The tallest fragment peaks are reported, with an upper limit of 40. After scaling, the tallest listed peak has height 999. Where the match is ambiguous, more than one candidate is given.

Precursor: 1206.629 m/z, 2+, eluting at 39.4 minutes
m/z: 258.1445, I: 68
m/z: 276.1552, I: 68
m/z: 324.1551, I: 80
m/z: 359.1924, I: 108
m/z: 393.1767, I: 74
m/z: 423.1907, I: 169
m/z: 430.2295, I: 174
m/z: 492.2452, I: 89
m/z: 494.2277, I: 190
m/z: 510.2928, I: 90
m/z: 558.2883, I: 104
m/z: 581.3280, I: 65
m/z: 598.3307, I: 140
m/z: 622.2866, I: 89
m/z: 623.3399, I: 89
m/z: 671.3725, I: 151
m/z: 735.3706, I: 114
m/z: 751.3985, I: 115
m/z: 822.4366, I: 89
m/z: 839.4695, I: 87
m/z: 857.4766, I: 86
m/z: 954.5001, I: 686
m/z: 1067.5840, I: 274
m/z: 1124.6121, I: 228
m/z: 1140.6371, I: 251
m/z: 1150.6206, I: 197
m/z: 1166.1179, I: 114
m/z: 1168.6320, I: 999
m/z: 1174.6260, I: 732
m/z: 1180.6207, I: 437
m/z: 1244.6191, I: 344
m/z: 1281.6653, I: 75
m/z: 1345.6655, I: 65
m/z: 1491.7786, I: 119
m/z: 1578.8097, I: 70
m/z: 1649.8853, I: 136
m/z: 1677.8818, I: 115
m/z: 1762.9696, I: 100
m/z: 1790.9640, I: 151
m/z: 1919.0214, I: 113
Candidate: VNRVELQDITPPESVLQAM(+15.99)EK
Reliability: 99%
Modified residues: oxidation on M19 | Molecular formula: C103H174N28O36S | Calculated monoisotopic mass: 2411.2366 Da | Explained intensity: 88% | Bonds covered: 12 of 20 | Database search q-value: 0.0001 | Residues the ladder does not order: V1-E5, L6-Q7, P11-E13, E20-K21
What each peak is: 258.1445 [y2-H2O], 276.1552 [y2], 324.1551 [PPE internal], 359.1924 [y3-CH4SO], 423.1907 [y3], 430.2295 [y4-CH4SO], 494.2277 [y4], 558.2883 [y5-CH4SO], 598.3307 [b5], 622.2866 [y5], 623.3399 [PPESVL internal], 671.3725 [y6-CH4SO], 735.3706 [y6], 839.4695 [b7], 857.4766 [y8-CH4SO], 954.5001 [b8], 1067.5840 [b9], 1140.6371 [a10], 1150.6206 [b10-H2O], 1168.6320 [b10], 1174.6260 [parent-CH4SO++], 1180.6207 [y11-CH4SO], 1244.6191 [y11], 1281.6653 [y12-CH4SO], 1345.6655 [y12], 1491.7786 [b13], 1578.8097 [b14], 1649.8853 [a15], 1677.8818 [b15], 1762.9696 [a16], 1790.9640 [b16], 1919.0214 [b17]

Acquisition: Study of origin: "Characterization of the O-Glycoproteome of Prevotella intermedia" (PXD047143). Organism of origin: Prevotella intermedia ATCC 25611 = DSM 20706. Sample details: strain: ATCC 25611. Digest: trypsin. Recorded on Orbitrap Fusion Lumos.